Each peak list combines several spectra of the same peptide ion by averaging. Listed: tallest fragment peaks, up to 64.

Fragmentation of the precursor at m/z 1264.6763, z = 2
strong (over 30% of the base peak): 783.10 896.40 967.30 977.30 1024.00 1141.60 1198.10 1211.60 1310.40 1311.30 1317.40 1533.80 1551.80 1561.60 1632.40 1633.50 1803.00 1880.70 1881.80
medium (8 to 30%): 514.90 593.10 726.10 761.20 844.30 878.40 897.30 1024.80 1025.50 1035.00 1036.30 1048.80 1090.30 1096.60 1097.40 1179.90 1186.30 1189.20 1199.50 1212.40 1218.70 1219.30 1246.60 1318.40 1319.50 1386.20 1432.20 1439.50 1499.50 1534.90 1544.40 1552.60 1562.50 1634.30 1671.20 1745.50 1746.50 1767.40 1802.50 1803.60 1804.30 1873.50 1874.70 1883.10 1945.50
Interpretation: SKAILAAAGIAEDVKISELSEGQID (99%)
Matched intensity: 58%
Protein match: Small ribosomal subunit protein uS13 (rpsM, P0A7S9)
Residues: 30-54
Taxon: Escherichia coli
Order not shown by the fragments: S1-A7, S17-E18, S20-E21, G22-Q23
Matched peaks: 726.10 -> b8; 761.20 -> y7; 783.10 -> b9; 878.40 -> b10-H2O; 896.40 -> b10; 897.30 -> b10 iso1; 967.30 -> b11; 977.30 -> y9; 1048.80 -> b21++; 1090.30 -> y10; 1096.60 -> b12; 1097.40 -> b12 iso1; 1141.60 -> b23++; 1198.10 -> b24++; 1211.60 -> b13; 1212.40 -> b13 iso1; 1310.40 -> b14; 1311.30 -> b14 iso1; 1317.40 -> y12; 1318.40 -> y12 iso1; 1544.40 -> y14-NH3; 1551.80 -> b16; 1561.60 -> y14; 1562.50 -> y14 iso1; 1632.40 -> y15; 1633.50 -> y15 iso1; 1745.50 -> y16; 1803.00 -> y17; 1873.50 -> y18; 1874.70 -> y18 iso1; 1880.70 -> b19

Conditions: The sample was obtained from Escherichia coli. Note that fragmentation was by CID. The fragment scans are low resolution (about ±0.5 m/z).